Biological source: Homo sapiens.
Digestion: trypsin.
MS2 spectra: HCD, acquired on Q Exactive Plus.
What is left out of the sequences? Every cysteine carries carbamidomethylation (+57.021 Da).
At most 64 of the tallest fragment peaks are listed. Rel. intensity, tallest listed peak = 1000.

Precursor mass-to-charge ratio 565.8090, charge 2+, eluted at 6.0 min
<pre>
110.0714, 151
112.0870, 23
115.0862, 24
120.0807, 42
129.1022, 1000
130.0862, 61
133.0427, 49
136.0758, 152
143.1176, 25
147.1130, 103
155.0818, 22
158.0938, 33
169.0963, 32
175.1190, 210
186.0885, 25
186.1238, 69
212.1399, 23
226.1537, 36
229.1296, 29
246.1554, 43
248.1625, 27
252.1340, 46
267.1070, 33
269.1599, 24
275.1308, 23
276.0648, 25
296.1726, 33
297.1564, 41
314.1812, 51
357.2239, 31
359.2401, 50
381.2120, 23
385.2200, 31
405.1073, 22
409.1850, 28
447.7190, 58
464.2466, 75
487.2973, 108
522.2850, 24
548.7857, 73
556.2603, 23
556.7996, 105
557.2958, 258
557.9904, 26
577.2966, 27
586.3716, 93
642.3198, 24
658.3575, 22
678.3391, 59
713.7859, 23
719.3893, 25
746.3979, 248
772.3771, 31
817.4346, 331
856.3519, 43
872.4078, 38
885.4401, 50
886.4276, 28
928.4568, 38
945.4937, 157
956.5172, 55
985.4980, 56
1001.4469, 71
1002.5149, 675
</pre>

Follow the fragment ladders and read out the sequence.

The precursor ion at m/z 565.8090 carries charge 2+, so its neutral mass is 1129.603 Da.

Stepping through the y ions from the C-terminus, beginning from water plus a proton (19.018):
y1 175.1190: +156.1012 = R
y2 246.1554: +71.0364 = A
y3 359.2401: +113.0847 = L/I
y4 487.2973: +128.0572 = Q
y5 586.3716: +99.0743 = V
y6 746.3979: +160.0263 = C(+57.02)
y7 817.4346: +71.0367 = A
y8 945.4937: +128.0591 = Q
y9 1002.5149: +57.0212 = G
Whole peptide (MH+) minus the last y ion: 128.10 = K

We read the b series from the N-terminus, starting from a proton (1.007):
b2 186.1238: +185.1165 = maybe G + K; order not shown
b3 314.1812: +128.0574 = Q
b4 385.2200: +71.0388 = A
b 772.3771: +387.1571 = a gap of unknown composition
End of the b ladder to MH+ - H2O: 340.22 = a gap of unknown composition

The peptide assignment is KGQACVQLAR, for which the calculated mass is 1129.603 Da. The masses do not tell L from I, so that choice is not read from the ladders.

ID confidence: 99%
Fragment annotation: imm(R-NH3) at 112.0870 | imm(C(cam)) at 133.0427 | y1-NH3+ at 158.0938 | b2-NH3+ at 169.0963 | y1+ at 175.1190 | GQ internal at 186.0885 | b2+ at 186.1238 | y2-NH3+ at 229.1296 | y2+ at 246.1554 | b3-H2O+ at 296.1726 | b3-NH3+ at 297.1564 | b3+ at 314.1812 | a4+ at 357.2239 | y3+ at 359.2401 | b4+ at 385.2200 | y4+ at 487.2973 | p-H2O++ at 556.7996 | p-NH3++ at 557.2958 | y5+ at 586.3716 | y6+ at 746.3979 | b7+ at 772.3771 | y7+ at 817.4346 | y8+ at 945.4937 | y9+ at 1002.5149